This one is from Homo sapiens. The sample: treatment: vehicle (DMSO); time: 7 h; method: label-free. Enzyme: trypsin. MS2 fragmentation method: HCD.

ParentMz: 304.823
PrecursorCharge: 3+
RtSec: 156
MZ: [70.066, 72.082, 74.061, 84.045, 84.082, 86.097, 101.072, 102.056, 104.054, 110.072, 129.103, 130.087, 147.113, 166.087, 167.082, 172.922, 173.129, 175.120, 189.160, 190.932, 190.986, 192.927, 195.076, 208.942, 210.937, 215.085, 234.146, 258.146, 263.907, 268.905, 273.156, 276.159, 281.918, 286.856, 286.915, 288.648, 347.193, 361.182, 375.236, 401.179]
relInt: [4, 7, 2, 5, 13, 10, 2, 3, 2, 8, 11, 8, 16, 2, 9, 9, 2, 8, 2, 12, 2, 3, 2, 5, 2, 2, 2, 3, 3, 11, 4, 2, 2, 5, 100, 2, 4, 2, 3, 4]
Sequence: REDIHDK (prob. 75%); else anything else (prob. 25%)
Observed mass: 911.447 Da
Annotated peaks:
147.113	y1 +K
74.061	y1^2
401.179	b3 +RED
129.103	y1-H2O
130.087	y1-NH3
84.045	imm. E-H2O
84.082	imm. K-NH3
86.097	imm. L/I
102.056	imm. E
110.072	imm. H